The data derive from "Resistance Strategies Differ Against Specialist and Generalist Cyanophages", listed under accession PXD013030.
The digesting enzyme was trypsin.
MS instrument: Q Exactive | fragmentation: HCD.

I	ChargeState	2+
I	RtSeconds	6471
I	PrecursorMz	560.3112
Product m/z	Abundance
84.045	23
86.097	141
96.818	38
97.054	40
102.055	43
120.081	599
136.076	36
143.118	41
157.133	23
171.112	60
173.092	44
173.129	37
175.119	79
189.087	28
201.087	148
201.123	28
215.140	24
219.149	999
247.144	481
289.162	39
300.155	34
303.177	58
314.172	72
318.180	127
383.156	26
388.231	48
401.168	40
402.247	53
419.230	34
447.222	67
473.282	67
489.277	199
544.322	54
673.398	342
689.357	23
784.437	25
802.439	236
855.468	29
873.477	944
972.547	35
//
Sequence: FVAELATVNR, 99%
Calculated monoisotopic mass: 1118.6084 Da
Precursor mass error: -0.5 ppm
Bonds covered: 8 of 9
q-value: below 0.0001
Marked peaks: 175.119 is y1+ +R | 289.162 is y2+ +N | 388.231 is y3+ +V | 489.277 is y4+ +T | 673.398 is y6+ +LA | 802.439 is y7+ +E | 873.477 is y8+ +A | 972.547 is y9+ +V | 247.144 is b2+ +FV | 318.180 is b3+ +A | 447.222 is b4+ +E | 784.437 is y7-H2O+ | 855.468 is y8-H2O+ | 219.149 is a2+ | 419.230 is a4+ | 143.118 is int(VA-CO) | 171.112 is int(VA) | 173.092 is int(AT) | 173.129 is int(TV-CO) | 201.087 is int(AE) | 201.123 is int(TV) | 300.155 is int(VAE) | 314.172 is int(AEL) | 84.045 is immonium E-H2O | 86.097 is immonium L/I | 102.055 is immonium E | 120.081 is immonium F
Probably mixed in: DTTTIVAEGNEAAVGAR [z=3] - 303.177 is y3+ | 402.247 is y4+ | 473.282 is y5+ | 544.322 is y6+